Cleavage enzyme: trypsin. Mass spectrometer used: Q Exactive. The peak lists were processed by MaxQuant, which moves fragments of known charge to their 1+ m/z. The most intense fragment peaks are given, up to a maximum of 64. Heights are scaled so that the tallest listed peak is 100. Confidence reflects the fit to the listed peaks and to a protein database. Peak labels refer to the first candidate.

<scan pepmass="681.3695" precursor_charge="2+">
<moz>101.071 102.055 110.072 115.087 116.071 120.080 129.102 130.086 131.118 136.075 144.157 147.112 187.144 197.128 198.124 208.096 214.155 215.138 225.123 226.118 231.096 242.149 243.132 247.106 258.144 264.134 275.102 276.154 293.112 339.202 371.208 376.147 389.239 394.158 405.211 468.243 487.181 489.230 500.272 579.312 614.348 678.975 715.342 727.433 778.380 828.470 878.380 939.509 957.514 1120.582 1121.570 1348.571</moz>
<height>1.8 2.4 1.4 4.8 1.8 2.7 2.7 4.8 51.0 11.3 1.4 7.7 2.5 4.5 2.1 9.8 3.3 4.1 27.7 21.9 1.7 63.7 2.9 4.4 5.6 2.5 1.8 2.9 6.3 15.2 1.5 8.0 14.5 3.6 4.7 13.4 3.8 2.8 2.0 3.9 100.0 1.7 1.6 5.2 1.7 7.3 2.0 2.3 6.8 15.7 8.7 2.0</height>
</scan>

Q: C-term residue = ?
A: Lysine (K)

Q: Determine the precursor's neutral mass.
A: 1360.724 Da. Working: subtract the proton mass 1.00728 from the m/z, then multiply by 2.

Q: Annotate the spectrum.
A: 147.112: y1+; 276.154: y2+; 389.239: y3+; 614.348: y5+; 727.433: y6+; 828.470: y7+; 957.514: y8+; 1120.582: y9+; 242.149: b2+; 405.211: b3+; 129.102: y1-H2O+; 130.086: y1-NH3+; 258.144: y2-H2O+; 500.272: y4-NH3+; 939.509: y8-H2O+; 225.123: b2-NH3+; 214.155: a2+; 187.144: internal TI-CO; 197.128: internal TI-H2O; 198.124: internal PQ-CO; 215.138: internal TI; 226.118: internal PQ; 231.096: internal ET; 243.132: internal LE; 275.102: internal YE-H2O; 293.112: internal YE; 339.202: internal IPQ; 376.147: internal YET-H2O; 394.158: internal YET; 468.243: internal PQLE; 101.071: imm. Q; 102.055: imm. E; 136.075: imm. Y

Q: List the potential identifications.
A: LQYETIPQLEK
Estimated probability: 0.99
Other candidates: -